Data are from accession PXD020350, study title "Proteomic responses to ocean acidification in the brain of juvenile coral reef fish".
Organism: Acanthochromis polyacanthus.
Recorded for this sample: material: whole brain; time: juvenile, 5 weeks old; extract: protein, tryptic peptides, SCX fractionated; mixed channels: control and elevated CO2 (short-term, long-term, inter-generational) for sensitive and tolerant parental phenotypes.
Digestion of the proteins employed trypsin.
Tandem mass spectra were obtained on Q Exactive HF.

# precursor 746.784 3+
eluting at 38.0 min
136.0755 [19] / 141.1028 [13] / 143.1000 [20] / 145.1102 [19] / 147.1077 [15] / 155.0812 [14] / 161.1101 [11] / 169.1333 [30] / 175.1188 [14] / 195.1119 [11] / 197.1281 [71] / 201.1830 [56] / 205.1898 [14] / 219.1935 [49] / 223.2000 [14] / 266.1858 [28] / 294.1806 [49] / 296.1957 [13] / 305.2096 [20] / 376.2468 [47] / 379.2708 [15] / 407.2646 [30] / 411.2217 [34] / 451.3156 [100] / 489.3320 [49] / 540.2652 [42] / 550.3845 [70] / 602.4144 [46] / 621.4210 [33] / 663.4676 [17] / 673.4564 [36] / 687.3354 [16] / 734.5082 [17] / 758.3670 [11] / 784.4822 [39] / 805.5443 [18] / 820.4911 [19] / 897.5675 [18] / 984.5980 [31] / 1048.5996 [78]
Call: (+304.21)-AILAM(+15.99)LDPPVIYAVK(+304.21)
Conf.: 99%
Lower-ranked matches: -
PTMs: an iTRAQ 8-plex tag on the N-terminus, oxidation on M5 and an iTRAQ 8-plex tag on K15; Formula: C91[13C]14H176N22[15N]2O26S; Calculated mass: 2237.3319 Da; Matched intensity: 64%; Bond coverage: 11 of 14; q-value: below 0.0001; Protein: Annexin (A0A3Q1F597); Protein positions: 161-175; Precursor neutral mass: 2237.330 Da; Order not fixed by the main ion series: L6-D7, P8-V10
What each peak is:
136.0755 → immonium Y
169.1333 → int(PV-CO)
195.1119 → int(PP)
197.1281 → int(PV)
294.1806 → int(PPV)
305.2096 → intact tag
376.2468 → b1
407.2646 → int(PPVI)
451.3156 → y1
489.3320 → b2
550.3845 → y2
602.4144 → b3
621.4210 → y3
673.4564 → b4
784.4822 → y4
820.4911 → b5
897.5675 → y5
984.5980 → b7-CH4SO
1048.5996 → b7